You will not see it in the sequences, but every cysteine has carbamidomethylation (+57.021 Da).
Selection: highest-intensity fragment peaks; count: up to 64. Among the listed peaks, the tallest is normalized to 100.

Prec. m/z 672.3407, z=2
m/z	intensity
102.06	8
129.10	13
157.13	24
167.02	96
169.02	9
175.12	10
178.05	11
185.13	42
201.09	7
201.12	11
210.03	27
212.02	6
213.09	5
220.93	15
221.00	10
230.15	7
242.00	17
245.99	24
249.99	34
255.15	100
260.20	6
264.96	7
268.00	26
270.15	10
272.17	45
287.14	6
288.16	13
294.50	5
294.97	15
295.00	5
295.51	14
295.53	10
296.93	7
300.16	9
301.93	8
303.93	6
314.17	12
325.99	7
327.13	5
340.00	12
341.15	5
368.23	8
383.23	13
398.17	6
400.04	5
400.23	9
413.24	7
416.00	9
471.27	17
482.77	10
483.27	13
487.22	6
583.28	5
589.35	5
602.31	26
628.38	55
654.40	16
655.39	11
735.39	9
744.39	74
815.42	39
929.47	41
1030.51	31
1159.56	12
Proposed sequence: LAETNAAAMAQPR
Estimated confidence: 99%
Mods: none | Error: +0.4 ppm | Intensity explained: 45% | Precursor neutral mass: 1342.667 Da
Fragment annotation: 102.06 = imm(E), 157.13 = a2, 175.12 = y1, 185.13 = b2, 201.09 = internal-AE, 255.15 = y2-17, 272.17 = y2, 287.14 = internal-TNA, 314.17 = b3, 400.23 = y3, 471.27 = y4, 583.28 = b6-17, 602.31 = y5, 744.39 = y7, 815.42 = y8, 929.47 = y9, 1030.51 = y10, 1159.56 = y11

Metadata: Protein digestion was performed with trypsin. Instrument = Q Exactive.